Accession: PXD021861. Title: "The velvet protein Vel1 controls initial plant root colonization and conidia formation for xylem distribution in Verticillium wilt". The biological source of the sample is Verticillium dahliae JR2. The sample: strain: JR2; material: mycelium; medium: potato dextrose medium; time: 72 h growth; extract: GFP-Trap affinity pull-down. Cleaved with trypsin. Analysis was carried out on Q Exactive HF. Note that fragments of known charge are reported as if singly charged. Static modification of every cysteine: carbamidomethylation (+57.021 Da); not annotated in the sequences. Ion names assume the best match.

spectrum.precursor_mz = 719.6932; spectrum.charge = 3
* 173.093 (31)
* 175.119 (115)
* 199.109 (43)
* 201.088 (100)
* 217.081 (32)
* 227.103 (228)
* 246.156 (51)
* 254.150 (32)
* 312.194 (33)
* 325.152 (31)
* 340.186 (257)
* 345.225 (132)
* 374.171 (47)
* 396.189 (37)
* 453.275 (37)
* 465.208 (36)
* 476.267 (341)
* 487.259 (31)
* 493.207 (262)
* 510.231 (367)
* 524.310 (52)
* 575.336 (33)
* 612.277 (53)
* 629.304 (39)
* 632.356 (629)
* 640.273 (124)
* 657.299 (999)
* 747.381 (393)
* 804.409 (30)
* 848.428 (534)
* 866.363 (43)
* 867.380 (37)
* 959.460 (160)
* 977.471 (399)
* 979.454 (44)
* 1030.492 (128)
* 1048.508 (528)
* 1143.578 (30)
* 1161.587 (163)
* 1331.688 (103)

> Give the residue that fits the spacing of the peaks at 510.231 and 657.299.
The step is 147.068; phenylalanine (F) has residue mass 147.068 and matches it.

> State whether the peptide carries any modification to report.
Yes, the peptide is modified: cyclisation to pyroglutamate on the N-terminus.

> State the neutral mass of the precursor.
Result 2156.058 Da; calc: (m/z − 1.00728) × 3.

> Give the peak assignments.
175.119: y1 +R
246.156: y2 +A
345.225: y3 +V
476.267: y4 +M
575.336: y5 +V
632.356: y6 +G
747.381: y7 +D
848.428: y8 +T
977.471: y9 +E
1048.508: y10 +A
1161.587: y11 +L
396.189: b4
510.231: b5 +N
657.299: b6 +F
959.460: y9-H2O
1030.492: y10-H2O
1143.578: y11-H2O
493.207: b5-NH3
640.273: b6-NH3
866.363: b8-NH3
979.454: b9-NH3
254.150: a3
629.304: a6
173.093: internal AE-CO
199.109: internal PE-CO
201.088: internal AE
217.081: internal TD
227.103: internal PE
340.186: internal PEI
374.171: internal FPE
524.310: internal PEILA

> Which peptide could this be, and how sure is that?
[Gln->pyro-Glu]-QGLNNFPEILAETDGVMVAR
Assignment confidence: 99%
Other possibilities: none close